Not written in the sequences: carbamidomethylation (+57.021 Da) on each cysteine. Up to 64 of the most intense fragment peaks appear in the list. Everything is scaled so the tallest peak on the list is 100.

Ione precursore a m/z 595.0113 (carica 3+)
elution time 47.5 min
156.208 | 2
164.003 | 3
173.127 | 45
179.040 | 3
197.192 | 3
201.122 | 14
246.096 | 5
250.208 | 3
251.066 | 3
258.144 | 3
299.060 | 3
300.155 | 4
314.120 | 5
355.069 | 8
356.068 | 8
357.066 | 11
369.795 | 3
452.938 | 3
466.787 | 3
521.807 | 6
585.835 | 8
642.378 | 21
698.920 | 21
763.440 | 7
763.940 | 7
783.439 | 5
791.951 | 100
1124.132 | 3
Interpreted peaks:
- 521.807: y9^2
- 585.835: y10^2
- 642.378: y11^2
- 698.920: y12^2
- 763.440: y13^2
- 791.951: y14^2
- 201.122: b2
- 258.144: b3
- 783.439: y14-NH3^2
- 173.127: a2
- 300.155: internal GEL
- 763.940: y13^2 13C
Match: TVGELIQNQIRVGLSR
ID confidence: probable
Molecular formula: C76H135N25O24 | Calculated monoisotopic mass: 1782.0112 Da | Share of listed intensity explained: 78% | Bond coverage: 6 of 15 | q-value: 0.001

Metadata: The biological material was derived from Mycolicibacterium smegmatis. The sample: material: cells; genotype: wild type (untagged); time: exponential phase (6 h); medium: Middlebrook 7H9 with 0.2% glycerol and 0.05% Tween 80; extract: anti-FLAG immunoprecipitation eluate. The peptides come from proteins digested with trypsin. Spectra were acquired by HCD fragmentation; the instrument was Orbitrap Fusion Lumos.